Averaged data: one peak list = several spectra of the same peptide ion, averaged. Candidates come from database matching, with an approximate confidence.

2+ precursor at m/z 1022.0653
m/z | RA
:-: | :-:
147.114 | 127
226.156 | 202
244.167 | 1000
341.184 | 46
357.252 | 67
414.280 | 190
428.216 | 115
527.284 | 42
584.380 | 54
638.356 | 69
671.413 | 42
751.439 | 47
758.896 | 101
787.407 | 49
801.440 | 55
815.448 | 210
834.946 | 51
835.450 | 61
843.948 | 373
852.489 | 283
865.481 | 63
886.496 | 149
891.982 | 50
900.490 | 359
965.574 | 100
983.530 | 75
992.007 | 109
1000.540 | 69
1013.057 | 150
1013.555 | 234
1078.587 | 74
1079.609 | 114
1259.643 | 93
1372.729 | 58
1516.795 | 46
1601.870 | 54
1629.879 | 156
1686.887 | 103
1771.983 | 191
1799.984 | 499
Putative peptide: KAVDNALRDFELSGIGLPK (secure)
Modifications: none
Chemical formula: C91H151N25O28
Matched intensity: 70%
From protein: Oligopeptidase A (prlC, P27298)
Location: 128-146
Order not fixed by the main ion series: K1-D9, F10-E11
Marked peaks:
- 244.17: y2+
- 1799.98: b17+
- 843.95: b16++
- 900.49: b17++
- 1013.56: p-NH3++
- 226.16: y2-H2O+
- 1771.98: a17+
- 1629.88: b15+
- 1013.06: p-H2O++
- 147.11: y1+
- 1686.89: b16+
- 758.90: b14++
- 1259.64: b11+
- 983.53: b9+
- 357.25: y3+
- 835.45: b16-H2O++ isotope
- 1372.73: b12+
- 584.38: y6+
- 1601.87: a15+
- 834.95: b16-H2O++
- 891.98: b17-NH3++
- 1516.80: b14+
- 671.41: y7+

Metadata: The biological material was derived from Escherichia coli. Spectra were acquired by HCD fragmentation.